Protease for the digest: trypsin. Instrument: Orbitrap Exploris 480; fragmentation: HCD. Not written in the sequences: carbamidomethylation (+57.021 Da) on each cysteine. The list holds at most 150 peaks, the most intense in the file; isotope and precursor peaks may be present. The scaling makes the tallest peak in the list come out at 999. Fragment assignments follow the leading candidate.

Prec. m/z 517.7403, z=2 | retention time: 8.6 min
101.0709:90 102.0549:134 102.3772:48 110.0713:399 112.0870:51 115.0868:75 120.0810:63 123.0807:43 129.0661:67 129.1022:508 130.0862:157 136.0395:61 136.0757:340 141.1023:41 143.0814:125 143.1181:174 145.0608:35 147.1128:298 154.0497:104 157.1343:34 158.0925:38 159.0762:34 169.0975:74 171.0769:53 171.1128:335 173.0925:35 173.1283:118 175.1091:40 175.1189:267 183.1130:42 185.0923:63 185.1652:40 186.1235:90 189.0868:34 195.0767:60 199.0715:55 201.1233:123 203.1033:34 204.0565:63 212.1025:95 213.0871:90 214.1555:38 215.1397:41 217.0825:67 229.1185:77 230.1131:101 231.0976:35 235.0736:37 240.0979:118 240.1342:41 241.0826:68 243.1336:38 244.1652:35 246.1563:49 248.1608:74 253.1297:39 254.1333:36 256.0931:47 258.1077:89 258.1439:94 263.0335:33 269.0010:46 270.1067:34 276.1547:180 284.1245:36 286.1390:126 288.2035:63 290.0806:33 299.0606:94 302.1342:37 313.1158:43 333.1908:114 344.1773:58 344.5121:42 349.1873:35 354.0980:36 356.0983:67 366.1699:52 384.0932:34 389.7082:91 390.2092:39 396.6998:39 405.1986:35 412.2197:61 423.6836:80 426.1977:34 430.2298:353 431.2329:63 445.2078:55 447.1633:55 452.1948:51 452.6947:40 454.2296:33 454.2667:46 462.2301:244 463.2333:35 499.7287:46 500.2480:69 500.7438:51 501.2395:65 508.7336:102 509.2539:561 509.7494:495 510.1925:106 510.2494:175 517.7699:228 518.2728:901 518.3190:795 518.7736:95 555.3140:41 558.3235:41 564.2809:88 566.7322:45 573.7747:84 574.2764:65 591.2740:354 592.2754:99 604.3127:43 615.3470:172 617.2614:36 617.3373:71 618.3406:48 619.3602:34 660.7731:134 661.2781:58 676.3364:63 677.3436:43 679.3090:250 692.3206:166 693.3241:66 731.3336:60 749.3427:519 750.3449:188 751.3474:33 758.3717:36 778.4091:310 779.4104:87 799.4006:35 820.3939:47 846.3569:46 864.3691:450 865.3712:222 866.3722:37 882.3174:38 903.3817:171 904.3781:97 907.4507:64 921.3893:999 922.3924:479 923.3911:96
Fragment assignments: 175.1189 is y1; 246.1563 is y2; 333.1908 is y3; 462.2301 is y4; 591.2740 is y5; 692.3206 is y6; 749.3427 is y7; 864.3691 is y8; 921.3893 is y9; 171.1128 is b2; 286.1390 is b3; 158.0925 is y1-NH3; 445.2078 is y4-NH3; 731.3336 is y7-H2O; 366.1699 is y7-H2O++; 846.3569 is y8-H2O; 423.6836 is y8-H2O++; 903.3817 is y9-H2O; 452.1948 is y9-H2O++; 426.1977 is b5-H2O; 143.1181 is a2; 258.1439 is a3; 508.7336 is prec-H2O++; 102.0549 is E immonium; 112.0870 is R-NH3 immonium; 452.6947 is y9-H2O++ iso1; 463.2333 is y4 iso1; 592.2754 is y5 iso1; 693.3241 is y6 iso1; 750.3449 is y7 iso1; 751.3474 is y7 iso2; 865.3712 is y8 iso1; 866.3722 is y8 iso2; 904.3781 is y9-H2O iso1; 922.3924 is y9 iso1; 923.3911 is y9 iso2
Interpretation: LGDGTEESAR (prob. 0.99)
PTMs: none
Formula: C40H67N13O19
Calculated mass: 1033.4676 Da
Intensity explained: 34%